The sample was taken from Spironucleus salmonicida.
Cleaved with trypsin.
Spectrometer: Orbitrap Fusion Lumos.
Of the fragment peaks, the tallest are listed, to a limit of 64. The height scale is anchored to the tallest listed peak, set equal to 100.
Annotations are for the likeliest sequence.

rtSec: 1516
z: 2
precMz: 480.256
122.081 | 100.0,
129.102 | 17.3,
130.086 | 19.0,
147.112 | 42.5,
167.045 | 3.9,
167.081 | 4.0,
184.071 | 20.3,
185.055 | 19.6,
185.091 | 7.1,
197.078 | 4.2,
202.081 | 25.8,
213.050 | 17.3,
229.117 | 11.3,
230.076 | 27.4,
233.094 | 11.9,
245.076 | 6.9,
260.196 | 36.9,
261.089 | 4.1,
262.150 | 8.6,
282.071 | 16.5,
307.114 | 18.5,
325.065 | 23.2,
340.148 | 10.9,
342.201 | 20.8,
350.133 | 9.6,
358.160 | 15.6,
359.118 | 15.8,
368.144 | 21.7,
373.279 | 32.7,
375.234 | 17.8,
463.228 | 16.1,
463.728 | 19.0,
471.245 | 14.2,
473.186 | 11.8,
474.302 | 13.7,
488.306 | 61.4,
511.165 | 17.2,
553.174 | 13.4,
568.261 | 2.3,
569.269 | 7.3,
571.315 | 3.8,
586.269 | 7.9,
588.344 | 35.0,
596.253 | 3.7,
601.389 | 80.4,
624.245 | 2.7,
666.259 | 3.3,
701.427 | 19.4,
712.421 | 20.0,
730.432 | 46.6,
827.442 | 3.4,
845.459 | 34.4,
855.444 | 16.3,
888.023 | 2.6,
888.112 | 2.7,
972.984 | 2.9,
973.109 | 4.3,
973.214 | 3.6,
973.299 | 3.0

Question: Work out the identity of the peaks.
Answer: 147.112 is y1 +K | 260.196 is y2 +I | 373.279 is y3 +L | 488.306 is y4 +D | 601.389 is y5 +L | 730.432 is y6 +E | 845.459 is y7 +D | 230.076 is b2 +ND | 359.118 is b3 +E | 129.102 is y1-H2O | 130.086 is y1-NH3 | 712.421 is y6-H2O | 827.442 is y7-H2O | 213.050 is b2-NH3 | 202.081 is a2 | 471.245 is p-H2O(2+) | 229.117 is int. LD | 245.076 is int. DE | 340.148 is int. DEL-H2O | 342.201 is int. LDL | 358.160 is int. DEL | 473.186 is int. DELD

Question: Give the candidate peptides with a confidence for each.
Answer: {"NDELDLIK": "near certain, 99%"}